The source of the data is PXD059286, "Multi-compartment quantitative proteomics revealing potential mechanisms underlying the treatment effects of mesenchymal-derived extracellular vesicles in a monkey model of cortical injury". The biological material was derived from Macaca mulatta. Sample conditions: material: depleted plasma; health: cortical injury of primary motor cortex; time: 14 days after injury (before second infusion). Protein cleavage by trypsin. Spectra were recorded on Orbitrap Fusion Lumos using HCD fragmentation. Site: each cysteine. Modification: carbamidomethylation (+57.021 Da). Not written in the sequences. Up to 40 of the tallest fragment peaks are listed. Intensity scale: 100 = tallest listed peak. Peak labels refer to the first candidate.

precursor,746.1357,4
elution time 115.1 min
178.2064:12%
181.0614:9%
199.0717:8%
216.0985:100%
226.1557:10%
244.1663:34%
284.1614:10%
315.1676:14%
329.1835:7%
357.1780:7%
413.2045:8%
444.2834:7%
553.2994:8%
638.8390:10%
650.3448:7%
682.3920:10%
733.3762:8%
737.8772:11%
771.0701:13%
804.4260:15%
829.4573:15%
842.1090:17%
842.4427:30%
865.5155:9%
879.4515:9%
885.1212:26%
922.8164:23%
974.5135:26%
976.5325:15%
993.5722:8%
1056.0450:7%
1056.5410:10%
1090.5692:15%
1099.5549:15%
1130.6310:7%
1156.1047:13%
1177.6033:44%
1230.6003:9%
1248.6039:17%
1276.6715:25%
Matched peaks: 553.2994 -> y5 | 865.5155 -> y8 +ALK | 993.5722 -> y9 +Q | 1130.6310 -> y10 +H | 804.4260 -> y14²⁺ | 974.5135 -> y17²⁺ +PKD | 1056.0450 -> y18²⁺ +Y | 1099.5549 -> y19²⁺ +S | 733.3762 -> y19³⁺ | 1156.1047 -> y20²⁺ +L | 771.0701 -> y20³⁺ | 842.1090 -> y22³⁺ +NV | 885.1212 -> y23³⁺ +E | 922.8164 -> y24³⁺ +L | 216.0985 -> b2 +TN | 329.1835 -> b3 +L | 199.0717 -> b2-NH3 | 226.1557 -> internal-PK | 357.1780 -> internal-NLE | 842.4427 -> y22³⁺ M+1 | 1056.5410 -> y18²⁺ M+1
Top hit: TNLENVLSYPKDFACVHQALKGFTTK
Confidence: 0.90
Elemental formula: C134H209N35O40S | Calculated monoisotopic mass: 2980.5117 Da | Cleavages seen: 12 of 25 | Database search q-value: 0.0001 | Order not shown by the fragments: T1-N2, N5-V6, P10-D12, F13-V16, A19-K21, G22-K26